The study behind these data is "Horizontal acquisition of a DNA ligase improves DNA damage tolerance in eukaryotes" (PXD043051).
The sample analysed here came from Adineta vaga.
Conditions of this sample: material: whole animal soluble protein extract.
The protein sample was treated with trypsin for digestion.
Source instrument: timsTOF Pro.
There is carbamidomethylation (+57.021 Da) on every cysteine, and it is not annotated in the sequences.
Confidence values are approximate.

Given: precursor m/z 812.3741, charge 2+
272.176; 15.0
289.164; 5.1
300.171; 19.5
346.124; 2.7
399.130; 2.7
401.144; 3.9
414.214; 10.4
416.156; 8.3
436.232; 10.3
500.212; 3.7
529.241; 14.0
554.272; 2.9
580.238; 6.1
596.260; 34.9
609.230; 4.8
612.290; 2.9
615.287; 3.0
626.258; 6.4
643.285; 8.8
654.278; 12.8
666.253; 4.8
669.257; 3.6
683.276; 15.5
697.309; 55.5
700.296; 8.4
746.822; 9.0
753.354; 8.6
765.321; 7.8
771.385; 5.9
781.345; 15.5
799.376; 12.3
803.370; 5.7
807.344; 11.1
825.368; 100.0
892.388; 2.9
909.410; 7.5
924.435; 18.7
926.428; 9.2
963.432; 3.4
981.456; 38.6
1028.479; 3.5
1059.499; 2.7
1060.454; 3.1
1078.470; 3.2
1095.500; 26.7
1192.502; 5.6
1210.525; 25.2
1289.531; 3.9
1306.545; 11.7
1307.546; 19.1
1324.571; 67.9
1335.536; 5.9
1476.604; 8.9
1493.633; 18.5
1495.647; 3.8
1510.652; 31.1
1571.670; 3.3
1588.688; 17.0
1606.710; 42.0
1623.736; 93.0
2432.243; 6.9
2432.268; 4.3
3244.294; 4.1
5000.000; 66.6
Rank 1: LWNDNGVQTCFNR (high, 99%)
Mods: only the fixed ones | Mass error: +4.7 ppm | Bond coverage: 11 of 12 | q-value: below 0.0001 | Residues whose order the peaks leave open: N12-R13
Annotation:
m/z 289.164: y2
m/z 436.232: y3
m/z 596.260: y4
m/z 697.309: y5
m/z 825.368: y6
m/z 924.435: y7
m/z 981.456: y8
m/z 1095.500: y9
m/z 1210.525: y10
m/z 1324.571: y11
m/z 1510.652: y12
m/z 300.171: b2
m/z 414.214: b3
m/z 529.241: b4
m/z 643.285: b5
m/z 799.376: b7
m/z 1028.479: b9
m/z 1078.470: y9-NH3
m/z 1307.546: y11-NH3
m/z 654.278: y11-NH3(2+)
m/z 1493.633: y12-NH3
m/z 746.822: y12-H2O(2+)
m/z 626.258: b5-NH3
m/z 683.276: b6-NH3
m/z 272.176: a2
m/z 615.287: a5
m/z 803.370: precursor-H2O(2+)
m/z 1623.736: precursor
m/z 401.144: NDNG internal
m/z 416.156: WND internal